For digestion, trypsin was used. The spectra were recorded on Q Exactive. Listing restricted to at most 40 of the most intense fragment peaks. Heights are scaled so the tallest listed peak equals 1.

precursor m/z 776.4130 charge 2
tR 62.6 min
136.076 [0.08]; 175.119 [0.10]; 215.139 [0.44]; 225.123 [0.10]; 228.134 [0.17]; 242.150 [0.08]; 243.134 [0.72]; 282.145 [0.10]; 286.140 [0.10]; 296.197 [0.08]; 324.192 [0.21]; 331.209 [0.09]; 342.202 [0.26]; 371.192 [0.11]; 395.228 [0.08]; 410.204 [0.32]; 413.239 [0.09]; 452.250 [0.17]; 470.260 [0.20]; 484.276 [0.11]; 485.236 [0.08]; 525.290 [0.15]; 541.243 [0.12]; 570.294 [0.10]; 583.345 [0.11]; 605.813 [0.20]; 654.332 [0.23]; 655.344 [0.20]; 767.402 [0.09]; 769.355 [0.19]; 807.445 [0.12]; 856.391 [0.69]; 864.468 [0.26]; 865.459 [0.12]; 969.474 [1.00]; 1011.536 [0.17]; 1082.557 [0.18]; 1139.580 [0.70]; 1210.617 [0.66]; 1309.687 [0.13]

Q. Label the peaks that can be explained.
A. 175.119 y1, 215.139 a2, 225.123 b2-H2O, 228.134 int. VAG, 242.150 int. AGI, 243.134 b2, 324.192 b3-H2O, 331.209 y3, 342.202 b3, 395.228 b4-H2O, 413.239 b4, 452.250 b5-H2O, 470.260 b5, 525.290 y5, 570.294 y11(2+), 583.345 b6, 605.813 y12(2+), 654.332 y6, 655.344 y13(2+), 767.402 precursor-H2O(2+), 769.355 y7, 856.391 y8, 969.474 y9, 1082.557 y10, 1139.580 y11, 1210.617 y12, 1309.687 y13

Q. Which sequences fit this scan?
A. {"ELVAGILSDEGHGVR": "90%"}